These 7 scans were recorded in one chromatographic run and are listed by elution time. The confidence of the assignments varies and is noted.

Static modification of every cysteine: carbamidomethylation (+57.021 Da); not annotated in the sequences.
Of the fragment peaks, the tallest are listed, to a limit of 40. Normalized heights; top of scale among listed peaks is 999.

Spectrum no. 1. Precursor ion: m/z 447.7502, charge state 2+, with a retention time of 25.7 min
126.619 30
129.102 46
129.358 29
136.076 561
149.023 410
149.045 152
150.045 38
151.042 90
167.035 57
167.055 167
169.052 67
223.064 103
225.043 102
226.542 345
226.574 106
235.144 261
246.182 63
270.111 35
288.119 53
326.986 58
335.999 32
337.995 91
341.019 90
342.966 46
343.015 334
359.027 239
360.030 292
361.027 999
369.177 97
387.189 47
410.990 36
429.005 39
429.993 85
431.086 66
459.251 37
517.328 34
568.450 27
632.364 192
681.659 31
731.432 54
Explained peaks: 246.182 [y2 +VK], 517.328 [y5 +ATV], 632.364 [y6 +D], 731.432 [y7 +V], 129.102 [y1-18], 235.144 [a2], 288.119 [int(DAT)], 387.189 [int(VDAT)], 136.076 [Imm-Y]
Putative peptide: YVDATVVK - moderate

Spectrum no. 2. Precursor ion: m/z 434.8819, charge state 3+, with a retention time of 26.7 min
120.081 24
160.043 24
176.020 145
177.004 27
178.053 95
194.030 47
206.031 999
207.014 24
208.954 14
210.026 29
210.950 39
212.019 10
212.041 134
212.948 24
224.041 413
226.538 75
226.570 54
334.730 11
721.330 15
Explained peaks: no assignments
Putative peptide: no reliable match

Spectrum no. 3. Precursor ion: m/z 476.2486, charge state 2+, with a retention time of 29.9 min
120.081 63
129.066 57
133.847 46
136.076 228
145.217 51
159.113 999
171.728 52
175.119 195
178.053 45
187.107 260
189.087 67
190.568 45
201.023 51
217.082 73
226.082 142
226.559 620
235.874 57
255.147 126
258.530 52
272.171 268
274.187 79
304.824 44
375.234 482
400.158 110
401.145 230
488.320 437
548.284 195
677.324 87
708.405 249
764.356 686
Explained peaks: 175.119 [y1 +R], 274.187 [y2 +V], 375.234 [y3 +T], 488.320 [y4 +I], 708.405 [y6 +GY], 226.082 [b2-18], 136.076 [Imm-Y]
Putative peptide: ENGYITVR - strong

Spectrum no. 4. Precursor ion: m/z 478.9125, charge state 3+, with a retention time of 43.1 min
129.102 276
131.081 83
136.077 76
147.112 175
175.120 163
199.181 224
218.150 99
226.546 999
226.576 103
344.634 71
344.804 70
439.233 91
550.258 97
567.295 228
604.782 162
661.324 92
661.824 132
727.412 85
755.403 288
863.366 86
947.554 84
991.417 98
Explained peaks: no assignments
Putative peptide: none found

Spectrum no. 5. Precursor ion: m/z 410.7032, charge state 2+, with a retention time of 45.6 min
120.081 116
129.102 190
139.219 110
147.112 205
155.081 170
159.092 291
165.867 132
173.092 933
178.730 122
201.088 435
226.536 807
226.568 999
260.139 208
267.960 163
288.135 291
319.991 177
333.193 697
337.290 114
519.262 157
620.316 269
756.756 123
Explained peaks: no assignments
Putative peptide: not identified

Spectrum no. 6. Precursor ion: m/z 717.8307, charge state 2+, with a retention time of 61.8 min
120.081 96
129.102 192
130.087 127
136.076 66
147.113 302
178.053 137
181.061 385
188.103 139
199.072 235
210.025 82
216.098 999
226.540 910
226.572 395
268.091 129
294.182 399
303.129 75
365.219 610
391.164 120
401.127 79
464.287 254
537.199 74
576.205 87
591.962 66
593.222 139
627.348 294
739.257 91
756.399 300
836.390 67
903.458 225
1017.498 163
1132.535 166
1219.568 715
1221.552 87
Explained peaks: no assignments
Putative peptide: no confident match

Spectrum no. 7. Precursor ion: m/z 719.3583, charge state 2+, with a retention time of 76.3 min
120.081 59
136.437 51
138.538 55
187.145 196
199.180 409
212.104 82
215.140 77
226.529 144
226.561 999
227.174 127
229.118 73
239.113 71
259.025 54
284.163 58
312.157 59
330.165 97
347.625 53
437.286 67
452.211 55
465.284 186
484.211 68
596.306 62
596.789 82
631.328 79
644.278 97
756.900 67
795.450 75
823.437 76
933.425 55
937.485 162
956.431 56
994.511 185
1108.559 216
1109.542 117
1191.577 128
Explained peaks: no assignments
Putative peptide: no confident match

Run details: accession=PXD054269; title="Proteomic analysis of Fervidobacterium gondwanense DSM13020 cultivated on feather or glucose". This sample is of Fervidobacterium gondwanense DSM 13020 origin. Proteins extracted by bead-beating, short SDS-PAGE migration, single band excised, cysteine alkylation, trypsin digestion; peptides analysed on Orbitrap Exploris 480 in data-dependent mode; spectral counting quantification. The sample: strain: DSM 13020; genome: CP126501. Digestion protease: trypsin. Run on Orbitrap Exploris 480.